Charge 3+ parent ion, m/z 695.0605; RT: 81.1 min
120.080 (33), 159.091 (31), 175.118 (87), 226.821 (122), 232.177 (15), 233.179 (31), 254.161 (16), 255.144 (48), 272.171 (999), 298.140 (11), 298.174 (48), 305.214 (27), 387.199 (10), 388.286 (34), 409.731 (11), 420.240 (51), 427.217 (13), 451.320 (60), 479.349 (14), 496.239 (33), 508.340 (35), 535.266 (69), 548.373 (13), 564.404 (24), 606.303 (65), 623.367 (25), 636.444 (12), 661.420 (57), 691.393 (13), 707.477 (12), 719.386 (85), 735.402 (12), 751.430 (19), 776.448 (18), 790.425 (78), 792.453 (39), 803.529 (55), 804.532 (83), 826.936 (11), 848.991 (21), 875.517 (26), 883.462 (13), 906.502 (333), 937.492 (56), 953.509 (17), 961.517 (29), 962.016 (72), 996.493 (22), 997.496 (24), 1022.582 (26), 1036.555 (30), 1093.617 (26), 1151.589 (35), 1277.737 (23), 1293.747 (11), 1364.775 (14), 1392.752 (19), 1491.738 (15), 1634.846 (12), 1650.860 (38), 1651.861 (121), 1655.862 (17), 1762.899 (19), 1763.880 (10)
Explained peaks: 175.118 (y1+); 272.171 (y2+); 387.199 (y3+); 1293.747 (y8+); 1364.775 (y9+); 420.240 (b1+); 535.266 (b2+); 606.303 (b3+); 719.386 (b4+); 790.425 (b5+); 937.492 (b6+); 1036.555 (b7+); 1151.589 (b8+); 792.453 (b9++); 848.991 (b10++); 906.502 (b11++); 254.161 (y2-H2O+); 255.144 (y2-NH3+); 691.393 (a4+); 661.420 (int(DK(tmtpro)I)); 776.448 (int(DK(tmtpro)ID)); 120.080 (immonium F); 305.214 (whole tag)
Peptide call: (tmtpro)-DDALAFVDK(tmtpro)IDPR
ID confidence: 0.99
Elemental formula: C81[13C]14H153N19[15N]4O28 | Matched intensity: 64% | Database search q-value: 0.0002 | Neutral mass: 2082.160 Da

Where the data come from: The protein sample was treated with trypsin for digestion. The peptides were measured on Orbitrap Fusion Lumos.